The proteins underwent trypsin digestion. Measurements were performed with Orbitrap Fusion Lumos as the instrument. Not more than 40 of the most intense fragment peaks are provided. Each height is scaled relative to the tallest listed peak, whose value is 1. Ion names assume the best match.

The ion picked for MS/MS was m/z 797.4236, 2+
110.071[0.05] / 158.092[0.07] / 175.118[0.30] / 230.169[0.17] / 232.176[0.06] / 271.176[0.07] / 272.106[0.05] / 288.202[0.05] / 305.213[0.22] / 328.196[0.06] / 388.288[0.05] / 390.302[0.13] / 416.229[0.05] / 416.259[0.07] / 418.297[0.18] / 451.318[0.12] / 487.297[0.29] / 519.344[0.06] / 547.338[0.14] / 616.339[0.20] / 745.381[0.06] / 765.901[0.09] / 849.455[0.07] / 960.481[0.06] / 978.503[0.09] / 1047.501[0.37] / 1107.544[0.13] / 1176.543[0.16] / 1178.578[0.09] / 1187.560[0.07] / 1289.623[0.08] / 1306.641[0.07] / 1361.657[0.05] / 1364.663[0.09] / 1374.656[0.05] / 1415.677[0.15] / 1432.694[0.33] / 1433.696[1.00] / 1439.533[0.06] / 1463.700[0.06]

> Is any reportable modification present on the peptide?
Yes, record a TMTpro tag on the N-terminus.

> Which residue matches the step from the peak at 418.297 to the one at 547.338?
The spacing comes out at 129.041. That corresponds to glutamate (E), residue mass 129.043.

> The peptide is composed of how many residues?
The peptide is 12 residues long.

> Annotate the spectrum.
158.092,y1-NH3
175.118,y1
271.176,y2-NH3
288.202,y2
305.213,cleaved tag
328.196,y3-NH3
390.302,a1
416.259,y4
418.297,b1
487.297,y5
519.344,a2
547.338,b2
616.339,y6
745.381,y7
849.455,b5
978.503,b6
1047.501,y10
1107.544,b7
1176.543,y11
1178.578,b8
1289.623,b10-NH3
1306.641,b10

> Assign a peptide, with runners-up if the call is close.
{"(tmtpro)-LESSQEEAAGLR": "very high, 99%"}